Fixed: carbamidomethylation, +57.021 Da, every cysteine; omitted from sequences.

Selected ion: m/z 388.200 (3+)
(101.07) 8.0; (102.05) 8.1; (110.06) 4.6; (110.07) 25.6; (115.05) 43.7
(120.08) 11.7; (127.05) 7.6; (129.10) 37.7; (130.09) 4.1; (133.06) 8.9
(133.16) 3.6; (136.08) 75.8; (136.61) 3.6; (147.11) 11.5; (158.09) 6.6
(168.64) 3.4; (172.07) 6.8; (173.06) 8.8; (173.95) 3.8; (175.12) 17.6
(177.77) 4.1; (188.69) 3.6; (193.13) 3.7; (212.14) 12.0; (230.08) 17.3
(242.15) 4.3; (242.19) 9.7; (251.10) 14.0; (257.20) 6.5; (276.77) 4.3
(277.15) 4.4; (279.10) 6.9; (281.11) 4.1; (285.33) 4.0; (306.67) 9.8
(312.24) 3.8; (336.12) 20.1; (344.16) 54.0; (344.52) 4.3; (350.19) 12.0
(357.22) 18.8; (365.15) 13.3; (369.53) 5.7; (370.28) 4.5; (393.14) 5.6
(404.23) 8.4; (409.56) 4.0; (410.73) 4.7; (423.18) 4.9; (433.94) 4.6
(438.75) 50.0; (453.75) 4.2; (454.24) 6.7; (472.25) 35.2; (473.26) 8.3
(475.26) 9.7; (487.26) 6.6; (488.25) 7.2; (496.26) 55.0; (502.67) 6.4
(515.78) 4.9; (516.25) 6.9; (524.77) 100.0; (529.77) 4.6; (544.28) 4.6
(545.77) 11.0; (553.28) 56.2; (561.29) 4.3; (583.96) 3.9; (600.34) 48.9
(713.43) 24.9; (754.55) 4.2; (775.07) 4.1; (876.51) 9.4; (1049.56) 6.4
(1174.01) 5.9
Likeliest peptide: GGGDYLKKPGGGG [almost certain, 99%]
Modified residues: none
Elemental formula: C50H79N15O17
Calculated mass: 1161.5778 Da
Protein match: 1-acyl-sn-glycerol-3-phosphate acyltransferase alpha (AGPAT1, Q99943)
Protein positions: 271-283
Organism: Homo sapiens
Measured neutral mass: 1161.578 Da
Fragment ions:
  133.06 y_2
  344.16 y_5
  472.25 y_6
  600.34 y_7
  713.43 y_8
  357.22 y_8++
  876.51 y_9
  438.75 y_9++
  496.26 y_10++
  524.77 y_11++
  350.19 y_11+++
  553.28 y_12++
  115.05 b_2
  172.07 b_3
  487.26 b_10++
  515.78 b_11++
  544.28 b_12++
  516.25 y_11-NH3++
  173.06 int(GD)
  230.08 int(GGD)
  242.19 int(LK)
  251.10 int(DY-CO)
  257.20 int(KK)
  277.15 int(YL)
  279.10 int(DY)
  336.12 int(GDY)
  370.28 int(LKK)
  393.14 int(GGDY)
  136.08 Imm-Y

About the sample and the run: The sample was sourced from Homo sapiens. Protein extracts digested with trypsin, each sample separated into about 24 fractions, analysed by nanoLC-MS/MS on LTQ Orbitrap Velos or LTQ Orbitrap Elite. Peptides were fragmented with HCD.